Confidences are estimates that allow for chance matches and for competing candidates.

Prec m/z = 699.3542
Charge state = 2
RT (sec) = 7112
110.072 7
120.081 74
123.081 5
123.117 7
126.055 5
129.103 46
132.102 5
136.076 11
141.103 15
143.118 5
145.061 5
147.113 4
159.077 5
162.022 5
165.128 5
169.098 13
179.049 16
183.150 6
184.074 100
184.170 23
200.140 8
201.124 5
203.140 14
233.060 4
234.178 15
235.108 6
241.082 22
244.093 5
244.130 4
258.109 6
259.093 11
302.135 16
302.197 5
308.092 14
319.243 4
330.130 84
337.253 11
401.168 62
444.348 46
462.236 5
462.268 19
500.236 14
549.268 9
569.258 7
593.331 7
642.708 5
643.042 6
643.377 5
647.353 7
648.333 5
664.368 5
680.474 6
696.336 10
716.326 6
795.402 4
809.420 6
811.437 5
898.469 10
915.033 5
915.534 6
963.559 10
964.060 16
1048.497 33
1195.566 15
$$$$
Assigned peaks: 120.081 imm(F), 200.140 AK internal, 203.140 y2, 235.108 SF internal, 241.082 b2-H2O, 244.130 KD internal, 258.109 DAA internal, 259.093 b2, 302.135 a3, 330.130 b3, 401.168 b4, 462.236 FAKD internal, 500.236 b5, 569.258 b6-H2O, 593.331 y5, 664.368 y6, 716.326 b7-H2O, 811.437 y7, 898.469 y8, 1048.497 b10, 1195.566 b11
First choice: [+42.0106]-TDAAVSFAKDFLA [0.99]
Mods: acetylation on the N-terminus; Chemical formula: C64H96N14O21; Theoretical neutral mass: 1396.6874 Da; Share of listed intensity explained: 45%; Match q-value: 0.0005; Protein's organism: Mus musculus; Order not shown by the fragments: T1-D2, K9-D10, L12-A13

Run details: Species: Mus musculus. Recorded for this sample: material: liver; strain: C57BL/KS; genotype: Lepr db/+; health: lean control; time: age 15 weeks. No digest: the peptides were measured without adding a protease. Tandem mass spectra were obtained by HCD.